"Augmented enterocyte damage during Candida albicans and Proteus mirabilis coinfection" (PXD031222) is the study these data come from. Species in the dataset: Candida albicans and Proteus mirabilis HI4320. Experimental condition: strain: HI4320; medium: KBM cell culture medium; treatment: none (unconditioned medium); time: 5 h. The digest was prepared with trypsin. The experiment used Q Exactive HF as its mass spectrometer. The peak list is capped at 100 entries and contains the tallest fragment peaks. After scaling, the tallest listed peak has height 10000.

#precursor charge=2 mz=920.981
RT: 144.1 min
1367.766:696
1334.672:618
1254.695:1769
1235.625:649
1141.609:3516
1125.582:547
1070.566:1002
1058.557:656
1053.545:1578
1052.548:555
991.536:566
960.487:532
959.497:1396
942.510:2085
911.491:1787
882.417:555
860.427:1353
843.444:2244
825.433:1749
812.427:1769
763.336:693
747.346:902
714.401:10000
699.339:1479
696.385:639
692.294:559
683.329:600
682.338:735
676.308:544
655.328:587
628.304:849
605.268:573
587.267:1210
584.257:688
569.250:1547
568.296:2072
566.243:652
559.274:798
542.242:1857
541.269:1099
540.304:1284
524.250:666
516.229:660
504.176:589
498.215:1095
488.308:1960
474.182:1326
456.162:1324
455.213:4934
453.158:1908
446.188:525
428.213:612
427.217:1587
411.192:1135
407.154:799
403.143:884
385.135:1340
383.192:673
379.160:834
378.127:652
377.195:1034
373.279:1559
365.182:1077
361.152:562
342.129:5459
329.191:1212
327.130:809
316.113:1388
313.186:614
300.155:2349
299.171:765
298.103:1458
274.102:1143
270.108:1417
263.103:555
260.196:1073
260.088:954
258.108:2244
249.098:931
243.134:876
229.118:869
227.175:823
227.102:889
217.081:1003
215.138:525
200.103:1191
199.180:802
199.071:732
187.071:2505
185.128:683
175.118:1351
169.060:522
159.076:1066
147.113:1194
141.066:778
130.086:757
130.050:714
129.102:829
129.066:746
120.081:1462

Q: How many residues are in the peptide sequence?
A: It has 17 residues.

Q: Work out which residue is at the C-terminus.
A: Lysine, written K.

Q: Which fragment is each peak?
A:
ion	m/z
y1-H2O	129.102
y1-NH3	130.086
b2-H2O	141.066
y1	147.113
b2	159.076
y2	260.196
b3-H2O	270.108
int(SEG)	274.102
int(EGE-H2O)	298.103
int(AQV)	299.171
int(GEL)	300.155
int(LAQ)	313.186
int(EGE)	316.113
b4-H2O	327.130
int(PED)	342.129
y3	373.279
int(SEGE)	403.143
int(AQVE)	428.213
a5	446.188
int(VEPE)	455.213
b5	474.182
y4	488.308
a6	559.274
int(PEDLI)	568.296
b6-H2O	569.250
b6	587.267
b7-H2O	682.338
y6-H2O	696.385
y6	714.401
y7-H2O	825.433
y7	843.444
b9-NH3	882.417
y8	942.510
y9-NH3	1053.545
y9	1070.566
y10	1141.609
y11	1254.695
y12	1367.766

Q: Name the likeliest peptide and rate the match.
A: ASEGELLAQVEPEDLIK (confidence 99%)
Likely co-fragmented peptide: AGEM[Oxidation]DFDVVIASPDAMR (2+), giving b2 129.066, y1 175.118, b3 258.108, y3 377.195, y6 676.308, y7 747.346, y8 860.427, y9 959.497